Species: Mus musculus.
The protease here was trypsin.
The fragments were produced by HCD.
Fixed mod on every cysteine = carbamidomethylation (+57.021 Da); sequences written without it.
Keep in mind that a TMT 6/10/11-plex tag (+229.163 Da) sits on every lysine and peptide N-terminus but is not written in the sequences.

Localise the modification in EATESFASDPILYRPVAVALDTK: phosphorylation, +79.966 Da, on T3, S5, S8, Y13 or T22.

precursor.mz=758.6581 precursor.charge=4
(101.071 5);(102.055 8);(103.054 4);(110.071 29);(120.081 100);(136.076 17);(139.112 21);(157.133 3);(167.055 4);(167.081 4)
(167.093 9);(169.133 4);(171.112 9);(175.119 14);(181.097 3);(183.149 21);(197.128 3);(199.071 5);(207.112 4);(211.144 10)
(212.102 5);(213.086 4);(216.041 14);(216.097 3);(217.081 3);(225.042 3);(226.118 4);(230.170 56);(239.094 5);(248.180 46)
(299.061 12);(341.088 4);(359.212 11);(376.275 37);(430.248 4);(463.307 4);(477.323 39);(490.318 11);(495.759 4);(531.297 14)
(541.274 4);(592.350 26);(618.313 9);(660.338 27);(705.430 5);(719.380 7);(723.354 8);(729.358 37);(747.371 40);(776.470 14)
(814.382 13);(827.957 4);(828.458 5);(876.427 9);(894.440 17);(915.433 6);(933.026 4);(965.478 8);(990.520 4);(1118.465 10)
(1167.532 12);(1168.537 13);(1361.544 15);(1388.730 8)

What is seen for y12^2 at 827.957, y14^2 at 933.026 and b9 at 1167.532 fits Y13 and does not fit S8. Compatible with b5 at 747.371, b6 at 894.440 and b9 at 1167.532: Y13. Not compatible: S5. Y13 accounts for y2 at 477.323, y3 at 592.350 and y5 at 776.470, which T22 cannot do. EATESFASDPILY[Phospho]RPVAVALDTK, modified at Y13.

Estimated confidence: 99%
Ions assigned:
imm(F)	120.081
whole tag	230.170
b5	747.371
y2	477.323
b5-18	729.358
y1	376.275
b4	660.338
y3	592.350
PI-28 internal	183.149
b6	894.440
imm(Y)	136.076
b3	531.297
y5	776.470
imm(Y(ph))	216.041
b9 13C	1168.537
b9	1167.532
b1	359.212
PI internal	211.144
b6-18	876.427
VA internal	171.112
imm(E)	102.055
b7	965.478
PILY[Phospho]R internal	723.354
a5	719.380
y4	705.430
ES-18 internal	199.071
y12^2 13C	828.458
b2	430.248
DP internal	213.086
y12^2	827.957
y14^2	933.026
PV-28 internal	169.133
ES internal	217.081
PV internal	197.128